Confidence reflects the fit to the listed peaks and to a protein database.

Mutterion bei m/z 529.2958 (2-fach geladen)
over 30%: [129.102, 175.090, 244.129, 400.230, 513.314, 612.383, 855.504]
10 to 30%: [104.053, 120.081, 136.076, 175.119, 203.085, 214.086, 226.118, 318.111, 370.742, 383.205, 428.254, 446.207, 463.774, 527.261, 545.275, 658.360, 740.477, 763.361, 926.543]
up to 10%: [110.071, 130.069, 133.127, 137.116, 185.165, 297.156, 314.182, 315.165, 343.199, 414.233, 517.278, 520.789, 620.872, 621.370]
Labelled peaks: {"y1 +R": 175.119, "y3 +PQ": 400.230, "y4 +L": 513.314, "y5 +V": 612.383, "y6 +K": 740.477, "y6++": 370.742, "y7 +D": 855.504, "y7++": 428.254, "y8 +A": 926.543, "y8++": 463.774, "b2 +MA": 203.085, "b3 +D": 318.111, "b4 +K": 446.207, "b5 +V": 545.275, "b6 +L": 658.360, "y3-NH3": 383.205, "b5-H2O": 527.261, "a2": 175.090, "a5": 517.278, "int. PQ": 226.118, "int. DK": 244.129, "int. ADK": 315.165, "int. DKV": 343.199, "int. ADKV": 414.233, "M immonium": 104.053}
Rank 1: MADKVLPQR [99%]
Calculated mass: 1056.5750 Da; Explained intensity: 80%; Protein match: SWI/SNF-related matrix-associated actin-dependent regulator of chromatin subfamily D member 2 (SMARCD2, Q92925); Location: 140-148

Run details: The material is from Homo sapiens. Sample conditions: extract: whole proteome; method: triplex SILAC (light/medium/heavy), basic reversed-phase fractionation, Q Exactive; silac mix: light DMSO, medium lenalidomide 1 uM, heavy lenalidomide 10 uM; fraction: 01. Proteins were digested with trypsin. For these spectra the fragmentation method was HCD.